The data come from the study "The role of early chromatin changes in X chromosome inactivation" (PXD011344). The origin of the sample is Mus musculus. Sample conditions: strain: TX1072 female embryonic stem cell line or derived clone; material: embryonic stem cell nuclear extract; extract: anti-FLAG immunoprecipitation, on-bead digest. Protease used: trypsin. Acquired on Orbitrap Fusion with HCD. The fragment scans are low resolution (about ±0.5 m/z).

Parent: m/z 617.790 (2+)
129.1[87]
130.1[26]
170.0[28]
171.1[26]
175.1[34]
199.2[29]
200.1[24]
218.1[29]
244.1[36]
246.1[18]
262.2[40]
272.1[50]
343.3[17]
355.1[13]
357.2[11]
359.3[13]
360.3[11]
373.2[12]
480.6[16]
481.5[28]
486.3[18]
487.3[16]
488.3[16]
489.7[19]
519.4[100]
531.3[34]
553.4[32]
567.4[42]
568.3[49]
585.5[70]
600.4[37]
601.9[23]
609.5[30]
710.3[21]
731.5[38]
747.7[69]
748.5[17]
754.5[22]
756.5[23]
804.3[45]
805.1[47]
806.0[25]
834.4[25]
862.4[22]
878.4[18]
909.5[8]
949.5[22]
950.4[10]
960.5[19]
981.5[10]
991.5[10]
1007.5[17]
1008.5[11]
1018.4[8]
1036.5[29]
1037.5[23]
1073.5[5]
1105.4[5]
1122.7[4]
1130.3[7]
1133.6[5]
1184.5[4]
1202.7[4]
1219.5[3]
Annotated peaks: 175.1 y1 +R | 262.2 y2 +S | 531.3 y5 +GPD | 731.5 y7 +SL | 862.4 y8 +M | 949.5 y9 +S | 1036.5 y10 +S | 1133.6 y11 +P | 567.4 y11 2+ | 199.2 b2 +TP | 373.2 b4 +SS | 244.1 y2-H2O | 359.3 y3-H2O | 357.2 y7-H2O 2+ | 1018.4 y10-H2O | 486.3 b5-H2O | 950.4 y9 iso1 | 1037.5 y10 iso1
First choice: TPSSMSLGPDSR (prob. 0.99)
Elemental formula: C49H83N15O20S
Share of listed intensity explained: 26%
Bond coverage: 8 of 11
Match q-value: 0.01
Protein match: Ninein-like protein (Ninl, Q6ZQ12)
Location: 875-886
Organism: Mus musculus
Neutral mass: 1233.565 Da
Stretches of unproven order: S6-L7, G8-D10